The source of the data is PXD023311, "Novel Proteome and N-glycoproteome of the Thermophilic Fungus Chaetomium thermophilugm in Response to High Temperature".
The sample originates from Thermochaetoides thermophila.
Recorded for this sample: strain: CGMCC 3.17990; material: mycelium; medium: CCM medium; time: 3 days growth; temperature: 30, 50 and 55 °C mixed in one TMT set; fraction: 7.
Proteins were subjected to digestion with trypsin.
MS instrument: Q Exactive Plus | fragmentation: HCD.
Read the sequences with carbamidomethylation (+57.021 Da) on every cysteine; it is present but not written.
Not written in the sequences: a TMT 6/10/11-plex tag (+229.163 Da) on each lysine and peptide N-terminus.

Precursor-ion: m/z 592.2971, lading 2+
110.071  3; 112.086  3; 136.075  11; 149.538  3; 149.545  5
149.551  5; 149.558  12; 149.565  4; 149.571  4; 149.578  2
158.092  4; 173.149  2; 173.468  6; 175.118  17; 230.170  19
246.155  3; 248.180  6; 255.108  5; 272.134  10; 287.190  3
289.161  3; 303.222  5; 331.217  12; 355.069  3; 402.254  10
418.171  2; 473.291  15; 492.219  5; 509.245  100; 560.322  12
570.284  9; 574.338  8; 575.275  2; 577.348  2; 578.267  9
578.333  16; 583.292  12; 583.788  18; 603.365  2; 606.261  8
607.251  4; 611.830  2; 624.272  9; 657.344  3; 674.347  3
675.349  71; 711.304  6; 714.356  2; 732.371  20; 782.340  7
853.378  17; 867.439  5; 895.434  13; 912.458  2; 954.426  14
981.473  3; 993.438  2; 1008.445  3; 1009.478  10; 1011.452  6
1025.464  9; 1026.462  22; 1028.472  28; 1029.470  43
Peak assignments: 175.118: y1 | 289.161: y2 | 509.245: y4 | 624.272: y5 | 711.304: y6 | 782.340: y7 | 853.378: y8 | 331.217: b1 | 402.254: b2 | 473.291: b3 | 560.322: b4 | 675.349: b5 | 732.371: b6 | 895.434: b7 | 1009.478: b8 | 158.092: y1-NH3 | 272.134: y2-NH3 | 492.219: y4-NH3 | 607.251: y5-NH3 | 657.344: b5-H2O | 714.356: b6-H2O | 303.222: a1 | 867.439: a7 | 583.292: precursor-H2O^2 | 583.788: precursor-NH3^2 | 112.086: immonium R-NH3 | 136.075: immonium Y | 230.170: tag ion
Proposed peptide: TAASN(+0.98)GYNR
Reliability: near certain
PTMs: deamidation on N5
Molecular formula: C46[13C]4H79N14[15N]O18
Matched intensity: 62%
Cleavages seen: 8 of 8
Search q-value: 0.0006
Neutral mass: 1182.580 Da